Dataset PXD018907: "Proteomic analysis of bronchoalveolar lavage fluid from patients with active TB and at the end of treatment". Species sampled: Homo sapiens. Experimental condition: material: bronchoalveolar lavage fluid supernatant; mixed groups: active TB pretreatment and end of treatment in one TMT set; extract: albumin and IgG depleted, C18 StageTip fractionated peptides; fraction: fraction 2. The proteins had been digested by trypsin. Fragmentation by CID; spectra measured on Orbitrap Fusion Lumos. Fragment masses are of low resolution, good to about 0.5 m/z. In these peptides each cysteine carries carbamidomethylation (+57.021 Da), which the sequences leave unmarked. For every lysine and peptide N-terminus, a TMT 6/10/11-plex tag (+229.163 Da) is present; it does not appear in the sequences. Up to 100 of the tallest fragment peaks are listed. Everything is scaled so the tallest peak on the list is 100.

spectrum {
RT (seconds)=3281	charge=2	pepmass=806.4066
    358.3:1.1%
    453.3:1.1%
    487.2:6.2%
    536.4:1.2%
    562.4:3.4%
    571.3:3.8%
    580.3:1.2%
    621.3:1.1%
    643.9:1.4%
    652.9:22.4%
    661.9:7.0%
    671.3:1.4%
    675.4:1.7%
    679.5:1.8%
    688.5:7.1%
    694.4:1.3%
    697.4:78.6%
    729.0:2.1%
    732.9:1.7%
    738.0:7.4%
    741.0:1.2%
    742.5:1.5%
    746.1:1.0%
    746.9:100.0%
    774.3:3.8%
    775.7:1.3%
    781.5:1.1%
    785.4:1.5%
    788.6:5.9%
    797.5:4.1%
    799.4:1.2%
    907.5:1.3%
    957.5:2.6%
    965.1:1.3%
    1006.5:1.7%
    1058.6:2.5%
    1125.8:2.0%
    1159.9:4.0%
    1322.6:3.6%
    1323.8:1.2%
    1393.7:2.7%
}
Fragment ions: {"y4": 453.3, "y11": 1125.8, "b2 +QE": 487.2, "b7": 957.5, "b8 +T": 1058.6, "b10 +TY": 1322.6, "b11 +A": 1393.7, "p-H2O^2": 797.5, "b10 13C": 1323.8}
Rank 1: QEPSQGTTTYAVT (99%)
Modifications: only the fixed ones
Molecular formula: C66[13C]4H111N16[15N]O26
Calculated monoisotopic mass: 1610.7991 Da
Error: -0.3 ppm
Matched intensity: 9%
Cleavages seen: 6 of 12
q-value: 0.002
Order taken from the database: Q1-E2, P3-T7, V12-T13